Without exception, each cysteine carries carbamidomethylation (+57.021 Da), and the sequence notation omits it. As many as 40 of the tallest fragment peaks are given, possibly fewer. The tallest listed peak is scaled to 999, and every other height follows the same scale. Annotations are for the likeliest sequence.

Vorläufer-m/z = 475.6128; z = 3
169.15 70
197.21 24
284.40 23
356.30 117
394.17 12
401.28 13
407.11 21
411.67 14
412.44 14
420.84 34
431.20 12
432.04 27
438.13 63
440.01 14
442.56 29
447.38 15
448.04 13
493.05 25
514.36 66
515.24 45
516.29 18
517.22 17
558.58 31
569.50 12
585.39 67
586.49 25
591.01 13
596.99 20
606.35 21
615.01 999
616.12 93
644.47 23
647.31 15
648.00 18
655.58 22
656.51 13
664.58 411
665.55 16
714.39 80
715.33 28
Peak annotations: 169.15 a2, 197.21 b2, 356.30 b7++, 420.84 b8++, 514.36 y4, 585.39 y5, 615.01 y11++, 664.58 y12++, 714.39 y6, 715.33 y6 M+1
Sequences that fit:
1. PVGRSVDEALRLL (99%)
Modifications: none
Elemental formula: C62H109N19O19
Calculated mass: 1423.8147 Da
Matched intensity: 73%
Cleavages seen: 5 of 12
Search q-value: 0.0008
Protein: Peroxiredoxin tpx1 (tpx1, O74887)
Stretches of unproven order: G3-D7, L10-L13

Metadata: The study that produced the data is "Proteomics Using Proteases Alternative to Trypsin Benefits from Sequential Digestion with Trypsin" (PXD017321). Organism: Schizosaccharomyces pombe OY26. Sample details: strain: oy26; material: whole cell lysate; extract: in-gel digest with AspN. Proteins were digested with Asp-N. Instrument = LTQ Orbitrap Elite; fragmentation = CID. MS2 resolution: low (0.5 m/z tolerance).